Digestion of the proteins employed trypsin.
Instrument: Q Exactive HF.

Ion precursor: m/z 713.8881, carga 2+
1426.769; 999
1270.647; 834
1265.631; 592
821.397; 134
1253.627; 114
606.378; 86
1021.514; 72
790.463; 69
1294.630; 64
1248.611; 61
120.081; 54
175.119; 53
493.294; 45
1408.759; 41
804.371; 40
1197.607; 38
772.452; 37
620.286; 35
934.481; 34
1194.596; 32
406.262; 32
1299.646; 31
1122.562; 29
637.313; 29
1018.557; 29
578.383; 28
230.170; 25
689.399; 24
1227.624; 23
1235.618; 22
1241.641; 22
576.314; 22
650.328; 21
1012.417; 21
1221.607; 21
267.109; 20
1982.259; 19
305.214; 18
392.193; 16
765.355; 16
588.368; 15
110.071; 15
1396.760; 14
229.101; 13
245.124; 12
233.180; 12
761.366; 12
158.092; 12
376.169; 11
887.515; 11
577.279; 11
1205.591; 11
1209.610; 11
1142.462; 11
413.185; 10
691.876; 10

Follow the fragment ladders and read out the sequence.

Precursor at m/z 713.8881 and 2+, hence neutral mass 1425.762 Da.

y fragments, read from the C-terminus, starting with one water and one proton (19.018):
y1 175.119: +156.101 = R
y? 637.313: +462.194 = a gap, left open
y? 821.397: +184.084 = a gap that may be P + S (this step gives no order)
y? 934.481: +113.084 = L/I
y? 1021.514: +87.033 = S
From the last y ion up to MH+: 405.25 = T with the terminal +304.21

Start at 1.007 (a proton) and follow the b series from the N-terminus:
b1 406.262: +405.255 = T with the terminal +304.21
b2 493.294: +87.032 = S
b3 606.378: +113.084 = L/I
b5 790.463: +184.085 = a gap that may be P + S (this step gives no order)
b6 887.515: +97.052 = P
b7 1018.557: +131.042 = M
What remains between the final b ion and the whole peptide (MH+, less water)? 390.20 = a gap, left open

From b 1018.557, y 175.119 and the neutral mass: 234.10 = a gap that may be A + Y, or F + S, or H + P (this step gives no order)

Putting the steps together: (tmtpro)-TSL(184.085 Da)PM(234.10 Da)R. This is not a full sequence. Leu and Ile weigh the same, so both are written L.

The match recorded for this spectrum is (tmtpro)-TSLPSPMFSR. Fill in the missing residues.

The gap of 184.085 is PS, calculated 184.085.
The gap of 234.10 is FS, calculated 234.100.
Total: 1425.761 Da calculated, 1425.762 Da from the precursor.

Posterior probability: 99%
Assigned peaks:
120.081,immonium F
158.092,y1-NH3+
175.119,y1+
245.124,y2-NH3+
305.214,cleaved tag
376.169,int(PMF)
392.193,y3-NH3+
406.262,b1+
413.185,int(PSPM)
493.294,b2+
578.383,a3+
588.368,b3-H2O+
606.378,b3+
620.286,y5-NH3+
637.313,y5+
772.452,b5-H2O+
790.463,b5+
804.371,y7-NH3+
821.397,y7+
887.515,b6+
934.481,y8+
1018.557,b7+
1021.514,y9+
1426.769,precursor+